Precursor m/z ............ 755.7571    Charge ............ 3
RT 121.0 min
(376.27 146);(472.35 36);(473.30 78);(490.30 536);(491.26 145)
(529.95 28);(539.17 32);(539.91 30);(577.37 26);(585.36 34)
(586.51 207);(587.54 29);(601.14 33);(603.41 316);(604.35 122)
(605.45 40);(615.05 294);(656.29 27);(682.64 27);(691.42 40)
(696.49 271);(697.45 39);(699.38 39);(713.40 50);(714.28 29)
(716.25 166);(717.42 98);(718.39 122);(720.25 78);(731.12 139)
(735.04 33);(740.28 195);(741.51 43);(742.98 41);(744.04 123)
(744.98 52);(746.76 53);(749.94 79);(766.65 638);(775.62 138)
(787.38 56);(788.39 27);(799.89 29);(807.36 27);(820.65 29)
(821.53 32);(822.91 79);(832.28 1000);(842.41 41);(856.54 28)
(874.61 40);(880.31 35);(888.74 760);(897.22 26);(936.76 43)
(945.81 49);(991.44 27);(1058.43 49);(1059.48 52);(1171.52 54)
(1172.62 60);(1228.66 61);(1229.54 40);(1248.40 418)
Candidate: (tmt)-SPWIETDIGYSALINK(tmt) - 99%
Mods: a TMT 6/10/11-plex tag on the N-terminus and a TMT 6/10/11-plex tag on K16 | Formula: C99[13C]8H167N21[15N]2O30 | Theoretical neutral mass: 2264.2458 Da | Share of listed intensity explained: 68% | Bonds covered: 10 of 15 | Neutral mass: 2264.249 Da | Order taken from the database: S1-I4, T6-I8
Fragment assignments:
- 832.28: b13(2+)
- 888.74: b14(2+)
- 766.65: b12-H2O(2+)
- 490.30: y2
- 603.41: y3
- 615.05: b9(2+)
- 696.49: b10(2+)
- 586.51: b8(2+)
- 740.28: b11(2+)
- 376.27: y1
- 491.26: y2 iso1
- 731.12: b11-H2O(2+)
- 775.62: b12(2+)
- 473.30: y2-NH3
- 1228.66: b9
- 1171.52: b8
- 713.40: b4
- 842.41: b5
- 874.61: y6
- 1229.54: b9 iso1
- 585.36: y3-H2O
- 714.28: b4 iso1
- 856.54: y6-H2O

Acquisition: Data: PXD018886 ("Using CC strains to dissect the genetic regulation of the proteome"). The sample derives from Mus musculus. Sample conditions: material: liver; strain: Collaborative Cross inbred strains (mixed); mixed: 10 Collaborative Cross mice of both sexes plus pooled reference channel. Protease used: trypsin. Run on Orbitrap Fusion Lumos, fragmented with CID. Low-resolution MS/MS; allow 0.5 m/z on fragment masses.